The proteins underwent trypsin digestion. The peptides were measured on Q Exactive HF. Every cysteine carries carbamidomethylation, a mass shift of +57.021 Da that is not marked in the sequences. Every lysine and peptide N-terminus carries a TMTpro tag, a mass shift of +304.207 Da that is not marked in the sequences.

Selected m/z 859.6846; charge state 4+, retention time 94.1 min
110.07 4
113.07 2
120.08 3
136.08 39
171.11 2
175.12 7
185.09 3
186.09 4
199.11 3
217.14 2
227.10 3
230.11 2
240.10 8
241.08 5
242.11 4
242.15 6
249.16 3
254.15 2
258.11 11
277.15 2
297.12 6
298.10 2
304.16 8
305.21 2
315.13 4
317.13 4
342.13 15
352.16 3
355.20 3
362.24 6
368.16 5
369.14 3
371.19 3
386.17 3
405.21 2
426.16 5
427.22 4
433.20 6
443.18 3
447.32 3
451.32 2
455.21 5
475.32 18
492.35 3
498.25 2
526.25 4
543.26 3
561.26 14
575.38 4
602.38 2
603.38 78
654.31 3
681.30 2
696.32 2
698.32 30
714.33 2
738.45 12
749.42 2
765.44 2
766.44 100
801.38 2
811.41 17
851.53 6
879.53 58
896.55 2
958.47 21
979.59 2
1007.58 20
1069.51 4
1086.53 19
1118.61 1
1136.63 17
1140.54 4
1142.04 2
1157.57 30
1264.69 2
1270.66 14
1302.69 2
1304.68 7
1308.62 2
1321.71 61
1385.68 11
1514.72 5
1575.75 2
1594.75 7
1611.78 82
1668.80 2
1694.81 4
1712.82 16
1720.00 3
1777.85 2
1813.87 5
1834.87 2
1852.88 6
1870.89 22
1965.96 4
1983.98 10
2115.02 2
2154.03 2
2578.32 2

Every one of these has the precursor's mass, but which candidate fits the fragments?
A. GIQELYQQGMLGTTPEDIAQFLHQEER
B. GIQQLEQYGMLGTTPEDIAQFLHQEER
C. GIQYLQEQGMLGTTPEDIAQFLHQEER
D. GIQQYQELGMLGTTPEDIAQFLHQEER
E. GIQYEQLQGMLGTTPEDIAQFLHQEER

Candidate C. Count the b and y ions that match: 24 for A, 23 for B, 27 for C, 23 for D and 25 for E.

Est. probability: 0.99
Annotation: 110.07: imm(H), 120.08: imm(F), 136.08: imm(Y), 171.11: LG internal, 175.12: y1, 186.09: QG internal, 199.11: TP internal, 227.10: PE internal, 230.11: QE-CO internal, 240.10: QE-H2O internal, 242.15: IQ internal, 249.16: YL-CO internal, 258.11: QE internal, 277.15: YL internal, 297.12: EQG-H2O internal, 304.16: y2, 305.21: tag ion, 315.13: EQG internal, 317.13: QGM internal, 342.13: PED internal, 362.24: b1, 368.16: QEQ-H2O internal, 371.19: LQE internal, 386.17: QEQ internal, 405.21: IQY internal, 433.20: y3, 447.32: a2, 455.21: PEDI internal, 475.32: b2, 526.25: PEDIA internal, 543.26: y4-H2O, 561.26: y4, 575.38: a3, 603.38: b3, 654.31: PEDIAQ internal, 681.30: y5-NH3, 698.32: y5, 738.45: a4, 749.42: b4-NH3, 766.44: b4, 811.41: y6, 851.53: a5, 879.53: b5, 958.47: y7, 979.59: a6, 1007.58: b6, 1069.51: y8-NH3, 1086.53: y8, 1118.61: b7-H2O, 1136.63: b7, 1140.54: y9-NH3, 1142.04: y20-NH3++, 1157.57: y9, 1264.69: b8, 1270.66: y10, 1304.68: b9-NH3, 1321.71: b9, 1385.68: y11, 1514.72: y12, 1594.75: y13-NH3, 1611.78: y13, 1694.81: y14-H2O, 1712.82: y14, 1813.87: y15, 1852.88: y16-H2O, 1870.89: y16, 1965.96: y17-H2O, 1983.98: y17, 2115.02: y18, 2154.03: y19-H2O